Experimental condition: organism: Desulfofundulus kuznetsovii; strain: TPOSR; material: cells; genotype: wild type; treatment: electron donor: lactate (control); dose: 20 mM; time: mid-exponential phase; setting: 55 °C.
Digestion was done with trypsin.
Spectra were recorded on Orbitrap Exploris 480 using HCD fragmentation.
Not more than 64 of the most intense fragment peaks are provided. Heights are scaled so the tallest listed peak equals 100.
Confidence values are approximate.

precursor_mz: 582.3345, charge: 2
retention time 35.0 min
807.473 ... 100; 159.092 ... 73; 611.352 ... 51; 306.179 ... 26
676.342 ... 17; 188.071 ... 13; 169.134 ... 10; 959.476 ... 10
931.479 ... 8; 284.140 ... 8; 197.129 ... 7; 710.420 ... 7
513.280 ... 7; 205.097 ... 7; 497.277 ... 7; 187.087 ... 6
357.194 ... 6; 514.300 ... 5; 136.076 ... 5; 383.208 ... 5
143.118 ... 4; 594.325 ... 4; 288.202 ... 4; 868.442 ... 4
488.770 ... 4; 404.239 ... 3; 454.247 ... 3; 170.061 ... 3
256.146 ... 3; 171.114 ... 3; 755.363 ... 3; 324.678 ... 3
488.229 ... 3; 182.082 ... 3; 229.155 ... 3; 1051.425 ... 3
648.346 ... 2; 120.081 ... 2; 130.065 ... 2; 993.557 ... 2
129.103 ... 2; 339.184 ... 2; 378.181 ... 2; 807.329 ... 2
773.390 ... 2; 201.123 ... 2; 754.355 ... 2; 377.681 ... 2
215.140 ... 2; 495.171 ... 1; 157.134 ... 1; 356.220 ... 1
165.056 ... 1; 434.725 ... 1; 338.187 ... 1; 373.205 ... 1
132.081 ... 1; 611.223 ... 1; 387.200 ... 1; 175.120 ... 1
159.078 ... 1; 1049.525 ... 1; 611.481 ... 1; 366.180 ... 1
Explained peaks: 175.120 (y1 +R), 288.202 (y2 +L), 514.300 (y4 +PE), 611.352 (y5 +P), 306.179 (y5++), 710.420 (y6 +V), 807.473 (y7 +P), 404.239 (y7++), 993.557 (y8 +W), 497.277 (y8++), 171.114 (b2 +GL), 357.194 (b3 +W), 454.247 (b4 +P), 594.325 (y5-NH3), 488.770 (y8-NH3++), 339.184 (b3-H2O), 143.118 (a2), 169.134 (int. PV-CO), 197.129 (int. PV), 256.146 (int. WP-CO), 284.140 (int. WP), 383.208 (int. WPV), 159.092 (imm W)
ID: GLWPVPPELR
How sure: 99%
Competing matches: n/a
Chemical formula: C56H86N14O13
Monoisotopic mass: 1162.6499 Da
Bonds covered: 7 of 9
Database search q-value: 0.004
Termini: one end was not made by the enzyme
Stretches of unproven order: G1-L2, P7-E8